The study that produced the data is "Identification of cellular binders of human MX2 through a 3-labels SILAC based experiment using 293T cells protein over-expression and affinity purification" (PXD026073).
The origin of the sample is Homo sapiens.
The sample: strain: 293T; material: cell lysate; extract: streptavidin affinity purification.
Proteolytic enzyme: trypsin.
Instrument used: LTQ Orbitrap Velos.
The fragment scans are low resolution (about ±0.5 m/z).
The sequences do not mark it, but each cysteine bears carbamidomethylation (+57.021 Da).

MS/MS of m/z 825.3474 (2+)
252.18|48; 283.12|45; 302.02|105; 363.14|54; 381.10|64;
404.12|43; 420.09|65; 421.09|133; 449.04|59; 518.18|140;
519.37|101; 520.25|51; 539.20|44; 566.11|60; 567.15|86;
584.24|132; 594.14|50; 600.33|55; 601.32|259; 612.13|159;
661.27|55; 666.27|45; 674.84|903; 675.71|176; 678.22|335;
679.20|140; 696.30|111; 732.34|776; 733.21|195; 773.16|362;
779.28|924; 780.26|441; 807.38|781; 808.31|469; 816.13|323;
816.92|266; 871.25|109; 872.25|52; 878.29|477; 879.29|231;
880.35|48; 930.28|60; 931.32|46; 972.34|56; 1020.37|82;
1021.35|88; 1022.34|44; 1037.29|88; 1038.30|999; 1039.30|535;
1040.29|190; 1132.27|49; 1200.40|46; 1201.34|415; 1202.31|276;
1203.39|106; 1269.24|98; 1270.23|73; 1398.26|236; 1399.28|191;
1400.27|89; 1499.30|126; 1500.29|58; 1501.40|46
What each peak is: 252.18 = y2 +TK[+4.0251] | 381.10 = y3 +E | 518.18 = y4 +H | 678.22 = y5 +C | 779.28 = y6 +T | 878.29 = y7 +V | 1038.30 = y8 +C | 1201.34 = y9 +Y | 601.32 = y9^2 | 674.84 = y10^2 +F | 732.34 = y11^2 +D | 302.02 = b3 +GED | 449.04 = b4 +F | 612.13 = b5 +Y | 871.25 = b7 +CV | 972.34 = b8 +T | 1132.27 = b9 +C | 1269.24 = b10 +H | 1398.26 = b11 +E | 363.14 = y3-H2O | 661.27 = y5-NH3 | 1020.37 = y8-H2O | 1021.35 = y8-NH3 | 594.14 = b5-H2O | 421.09 = a4 | 584.24 = a5 | 816.13 = precursor-H2O^2 | 679.20 = y5+i | 780.26 = y6+i | 872.25 = b7+i | 879.29 = y7+i | 1022.34 = y8-NH3+i | 1039.30 = y8+i | 1202.31 = y9+i | 1270.23 = b10+i | 1399.28 = b11+i
Match: GEDFYCVTCHETK[+4.0251] (very high)
Molecular formula: C69H96[2H]4N18O25S2; Theoretical neutral mass: 1648.6800 Da; Bond coverage: 10 of 12; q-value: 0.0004; Protein match: Four and a half LIM domains protein 1 (FHL1, Q13642); Species: Homo sapiens; Precursor neutral mass: 1648.680 Da; Order taken from the database: G1-E2, T12-K13